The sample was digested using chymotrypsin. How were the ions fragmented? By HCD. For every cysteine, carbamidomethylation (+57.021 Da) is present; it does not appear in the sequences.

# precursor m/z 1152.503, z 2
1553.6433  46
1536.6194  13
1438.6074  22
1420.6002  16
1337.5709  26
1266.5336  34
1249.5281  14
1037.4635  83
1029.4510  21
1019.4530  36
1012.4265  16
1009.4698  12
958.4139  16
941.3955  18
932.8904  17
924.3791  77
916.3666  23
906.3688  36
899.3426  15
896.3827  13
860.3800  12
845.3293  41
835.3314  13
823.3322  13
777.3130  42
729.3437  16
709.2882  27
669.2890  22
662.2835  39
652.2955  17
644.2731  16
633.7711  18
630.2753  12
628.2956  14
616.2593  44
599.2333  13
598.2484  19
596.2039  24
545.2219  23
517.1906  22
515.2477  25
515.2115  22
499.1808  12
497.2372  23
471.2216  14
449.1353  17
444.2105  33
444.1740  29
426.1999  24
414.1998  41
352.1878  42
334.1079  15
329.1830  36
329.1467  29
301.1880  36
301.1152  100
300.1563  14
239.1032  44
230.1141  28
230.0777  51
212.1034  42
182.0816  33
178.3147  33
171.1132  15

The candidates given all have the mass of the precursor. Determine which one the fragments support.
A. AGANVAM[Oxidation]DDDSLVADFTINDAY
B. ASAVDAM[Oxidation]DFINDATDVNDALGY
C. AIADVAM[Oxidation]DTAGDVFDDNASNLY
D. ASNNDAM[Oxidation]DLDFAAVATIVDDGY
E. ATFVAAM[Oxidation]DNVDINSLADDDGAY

Answer: B (ASAVDAM[Oxidation]DFINDATDVNDALGY).

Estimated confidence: 99%
Matched peaks:
171.11 → int AV
182.08 → y1
212.10 → b3-H2O
230.08 → int ND
230.11 → b3
239.10 → y2
300.16 → int DAL
301.12 → int NDA
301.19 → a4
329.15 → int DVN
329.18 → b4
334.11 → int DAM[Oxidation]
352.19 → y3
414.20 → int INDA
426.20 → b5-H2O
444.17 → int DVND
444.21 → b5
449.14 → int DAM[Oxidation]D
497.24 → b6-H2O
515.25 → b6
644.27 → b7-H2O
652.30 → y6
662.28 → b7
777.31 → b8
860.38 → b9-CH4SO
896.38 → a9
906.37 → b9-H2O
924.38 → b9
1009.47 → a10
1019.45 → b10-H2O
1037.46 → b10
1266.53 → b12
1337.57 → b13
1420.60 → b14-H2O
1438.61 → b14
1536.62 → b15-NH3
1553.64 → b15